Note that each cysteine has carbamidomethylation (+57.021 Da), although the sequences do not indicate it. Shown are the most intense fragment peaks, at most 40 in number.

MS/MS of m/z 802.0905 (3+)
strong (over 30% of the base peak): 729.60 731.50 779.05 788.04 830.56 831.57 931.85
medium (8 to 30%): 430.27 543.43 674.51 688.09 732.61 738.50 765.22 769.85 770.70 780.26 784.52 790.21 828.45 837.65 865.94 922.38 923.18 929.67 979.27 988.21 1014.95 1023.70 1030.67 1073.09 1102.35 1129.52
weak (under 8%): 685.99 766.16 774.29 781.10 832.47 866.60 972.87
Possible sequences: {"GETAAIMNDRSVETVVGMLAVLK": 0.99}
Calculated mass: 2403.2502 Da
Explained intensity: 77%
Backbone bonds with an ion: 7 of 22
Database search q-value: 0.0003
Protein match: Surfactin synthase subunit 2 (srfAB, Q04747)
Location: 515-537
Precursor neutral mass: 2403.250 Da
Assigned peaks: b5 or y4 (430.27) | y5 (543.43) | y6 (674.51) | b13^2 (688.09) | b14-18^2 (729.60) | y7 (731.50) | y7+i (732.61) | b14^2 (738.50) | b15-18^2 (779.05) | b15^2 (788.04) | b16-18^2 (828.45) | y8 (830.56) | y8+i (831.57) | b16^2 (837.65) | b17^2 or y16^2 (865.94) | y9 (929.67) | y17^2 or b18^2 (931.85) | b19-18^2 or y18-18^2 (979.27) | y18^2 or b19^2 (988.21) | b20^2 or y19^2 (1023.70) | y10 (1030.67) | b21^2 (1073.09) | b22^2 or b11-17 (1129.52)

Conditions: Source organism: Bacillus subtilis subsp. subtilis str. 168. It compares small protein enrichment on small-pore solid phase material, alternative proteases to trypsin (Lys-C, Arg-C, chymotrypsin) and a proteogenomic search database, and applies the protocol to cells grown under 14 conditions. Conditions of this sample: strain: 168 trp+; material: cells; extract: Lys-C digest; method: LTQ Orbitrap Elite, CID. The proteins underwent trypsin digestion. Frag. method: CID. Fragments were measured at unit resolution, so match them within 0.5 m/z.